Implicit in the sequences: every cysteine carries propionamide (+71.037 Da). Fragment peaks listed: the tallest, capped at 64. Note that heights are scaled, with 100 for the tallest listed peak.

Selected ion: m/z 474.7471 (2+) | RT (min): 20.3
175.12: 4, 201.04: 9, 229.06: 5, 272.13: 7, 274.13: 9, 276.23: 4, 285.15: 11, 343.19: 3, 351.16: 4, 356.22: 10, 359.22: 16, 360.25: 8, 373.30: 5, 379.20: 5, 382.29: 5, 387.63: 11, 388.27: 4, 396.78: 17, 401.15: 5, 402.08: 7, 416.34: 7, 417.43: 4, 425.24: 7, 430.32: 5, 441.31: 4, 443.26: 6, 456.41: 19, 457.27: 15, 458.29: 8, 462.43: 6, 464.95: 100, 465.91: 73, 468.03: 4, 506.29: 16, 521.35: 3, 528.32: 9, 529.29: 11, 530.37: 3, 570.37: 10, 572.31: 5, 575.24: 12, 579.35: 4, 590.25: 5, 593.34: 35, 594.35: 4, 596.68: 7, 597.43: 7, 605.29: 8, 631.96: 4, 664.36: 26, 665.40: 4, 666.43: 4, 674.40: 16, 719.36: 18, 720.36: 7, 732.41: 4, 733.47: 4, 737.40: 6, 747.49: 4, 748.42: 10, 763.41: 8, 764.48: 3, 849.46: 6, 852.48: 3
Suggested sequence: VGQASFSPR [confident]
Observed mass: 947.480 Da
Residues whose order the peaks leave open: none
Peaks accounted for:
175.12	y1
272.13	y2
359.22	y3
506.29	y4
593.34	y5
664.36	y6
396.78	y7++
849.46	y8
285.15	b3
356.22	b4
443.26	b5
590.25	b6
575.24	y5-H2O
572.31	b6-H2O
594.35	y5 isotope
665.40	y6 isotope

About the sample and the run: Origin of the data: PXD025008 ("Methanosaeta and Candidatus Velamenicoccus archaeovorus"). Metaproteomics of a methanogenic limonene-degrading enrichment culture containing Methanosaeta and the Omnitrophica (OP3) epibiont Candidatus Velamenicoccus archaeovorus, to study its predatory metabolism. Two replicate cultures were split by differential centrifugation into three cell fractions (10kS cells, 100S aggregates, 100S cells), each separated by SDS-PAGE into 10 gel slices. Experimental condition: run type: fraction series; organism: Methanosaeta and Candidatus Velamenicoccus archaeovorus (enrichment culture); material: cells; medium: methanogenic medium with limonene as carbon source; extract: 10 000 S pellet (10kS cells); fraction: gel slice 02. The protease here was trypsin. Mass spectrometer LTQ Orbitrap Velos, fragmentation CID. Fragment masses are of low resolution, good to about 0.5 m/z.